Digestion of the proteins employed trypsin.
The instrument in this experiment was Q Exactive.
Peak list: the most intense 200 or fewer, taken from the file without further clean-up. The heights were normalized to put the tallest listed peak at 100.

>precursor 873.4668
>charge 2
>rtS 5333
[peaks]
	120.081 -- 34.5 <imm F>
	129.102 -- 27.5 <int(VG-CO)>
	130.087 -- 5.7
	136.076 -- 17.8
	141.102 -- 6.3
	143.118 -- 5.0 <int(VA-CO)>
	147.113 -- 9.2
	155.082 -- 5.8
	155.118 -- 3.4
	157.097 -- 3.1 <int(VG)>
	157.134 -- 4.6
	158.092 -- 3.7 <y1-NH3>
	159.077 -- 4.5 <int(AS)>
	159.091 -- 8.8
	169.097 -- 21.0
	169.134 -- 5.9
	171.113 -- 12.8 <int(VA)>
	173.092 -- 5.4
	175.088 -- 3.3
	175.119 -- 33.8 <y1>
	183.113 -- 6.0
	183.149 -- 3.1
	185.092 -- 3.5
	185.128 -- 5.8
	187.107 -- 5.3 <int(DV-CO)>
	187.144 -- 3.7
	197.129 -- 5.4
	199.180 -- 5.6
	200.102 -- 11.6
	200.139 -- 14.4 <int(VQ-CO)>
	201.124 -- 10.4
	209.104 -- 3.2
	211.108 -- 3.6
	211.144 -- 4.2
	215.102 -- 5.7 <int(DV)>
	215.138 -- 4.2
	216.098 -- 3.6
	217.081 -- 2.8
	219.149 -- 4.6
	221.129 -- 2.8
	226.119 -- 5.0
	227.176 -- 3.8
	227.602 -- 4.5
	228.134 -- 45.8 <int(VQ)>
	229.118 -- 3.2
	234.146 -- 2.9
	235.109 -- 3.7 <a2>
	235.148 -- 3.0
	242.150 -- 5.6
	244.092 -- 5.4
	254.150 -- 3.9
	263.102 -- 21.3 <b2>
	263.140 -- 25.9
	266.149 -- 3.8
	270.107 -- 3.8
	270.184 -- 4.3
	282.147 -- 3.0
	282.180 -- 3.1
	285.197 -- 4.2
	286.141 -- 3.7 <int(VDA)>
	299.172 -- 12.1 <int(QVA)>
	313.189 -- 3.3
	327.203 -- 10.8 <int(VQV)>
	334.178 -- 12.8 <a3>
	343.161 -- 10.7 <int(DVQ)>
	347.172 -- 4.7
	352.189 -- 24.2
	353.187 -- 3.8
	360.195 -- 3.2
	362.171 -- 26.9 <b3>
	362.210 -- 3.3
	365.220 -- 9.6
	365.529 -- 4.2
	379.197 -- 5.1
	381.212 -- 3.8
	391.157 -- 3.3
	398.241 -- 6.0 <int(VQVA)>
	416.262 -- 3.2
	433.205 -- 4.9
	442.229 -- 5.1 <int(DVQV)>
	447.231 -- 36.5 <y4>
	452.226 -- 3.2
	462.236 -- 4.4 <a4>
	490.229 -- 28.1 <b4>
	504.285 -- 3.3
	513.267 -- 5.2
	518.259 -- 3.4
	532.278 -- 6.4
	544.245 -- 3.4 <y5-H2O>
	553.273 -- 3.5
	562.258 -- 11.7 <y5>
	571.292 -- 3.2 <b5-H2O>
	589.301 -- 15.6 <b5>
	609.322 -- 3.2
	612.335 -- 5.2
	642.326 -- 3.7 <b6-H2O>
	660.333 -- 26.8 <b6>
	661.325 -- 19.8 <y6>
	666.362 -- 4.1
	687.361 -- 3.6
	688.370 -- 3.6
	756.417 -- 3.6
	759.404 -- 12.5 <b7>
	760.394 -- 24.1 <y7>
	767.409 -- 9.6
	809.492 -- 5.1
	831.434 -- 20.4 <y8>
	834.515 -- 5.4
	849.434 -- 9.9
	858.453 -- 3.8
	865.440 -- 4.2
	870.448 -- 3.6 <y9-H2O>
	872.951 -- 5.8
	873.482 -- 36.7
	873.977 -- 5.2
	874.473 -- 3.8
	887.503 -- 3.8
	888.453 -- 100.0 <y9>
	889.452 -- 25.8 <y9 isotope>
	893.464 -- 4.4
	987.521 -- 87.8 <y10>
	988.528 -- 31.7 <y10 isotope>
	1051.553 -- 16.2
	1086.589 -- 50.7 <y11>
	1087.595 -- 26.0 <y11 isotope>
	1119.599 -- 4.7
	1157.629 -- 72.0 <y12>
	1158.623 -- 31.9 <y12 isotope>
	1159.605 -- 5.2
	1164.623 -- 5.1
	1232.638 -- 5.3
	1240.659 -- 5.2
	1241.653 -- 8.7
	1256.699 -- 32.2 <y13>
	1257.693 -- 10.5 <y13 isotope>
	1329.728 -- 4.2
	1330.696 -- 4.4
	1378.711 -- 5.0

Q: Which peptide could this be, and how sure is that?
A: FDVQVAVVGAVVDASNR
Assignment confidence: firm

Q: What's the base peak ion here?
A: m/z 888.453 corresponds to y9, i.e. the last 9 residues (GAVVDASNR), charge 1+.